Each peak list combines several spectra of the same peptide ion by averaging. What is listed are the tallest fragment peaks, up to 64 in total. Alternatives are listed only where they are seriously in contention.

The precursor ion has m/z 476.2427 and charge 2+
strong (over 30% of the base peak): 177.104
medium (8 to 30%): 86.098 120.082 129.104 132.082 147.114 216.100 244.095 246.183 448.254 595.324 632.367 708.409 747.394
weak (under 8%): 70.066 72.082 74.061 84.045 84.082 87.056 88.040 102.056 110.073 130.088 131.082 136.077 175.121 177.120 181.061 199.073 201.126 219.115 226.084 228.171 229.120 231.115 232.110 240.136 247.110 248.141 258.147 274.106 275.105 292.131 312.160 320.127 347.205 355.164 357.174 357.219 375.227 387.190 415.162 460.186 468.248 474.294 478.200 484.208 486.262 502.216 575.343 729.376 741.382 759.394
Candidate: [Carbamidomethyl]-FDGTVEVK
Certainty: 99%
Calculated mass: 950.4709 Da | Bond coverage: 7 of 7 | From protein: Glyceraldehyde-3-phosphate dehydrogenase A (gapA, P0A9B2) | Position in protein: 54-61 | Species: Escherichia coli
Ions assigned: {"72.082": "immonium V", "74.061": "immonium T", "84.045": "immonium E-H2O", "84.082": "immonium K-NH3", "88.040": "immonium D", "102.056": "immonium E", "120.082": "immonium F", "129.104": "y(1)-H2O", "130.088": "y(1)-NH3", "147.114": "y(1)", "177.104": "a(1)", "201.126": "internal TV", "228.171": "y(2)-H2O", "229.120": "internal VE", "240.136": "internal GTV-H2O", "246.183": "y(2)", "258.147": "internal GTV", "274.106": "internal DGT", "292.131": "a(2)", "320.127": "b(2)", "357.219": "y(3)-H2O", "375.227": "y(3)", "387.190": "internal GTVE", "460.186": "b(4)-H2O", "474.294": "y(4)", "478.200": "b(4)", "575.343": "y(5)", "632.367": "y(6)", "747.394": "y(7)"}

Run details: Sample source (organism): Escherichia coli. Spectra were acquired by HCD fragmentation.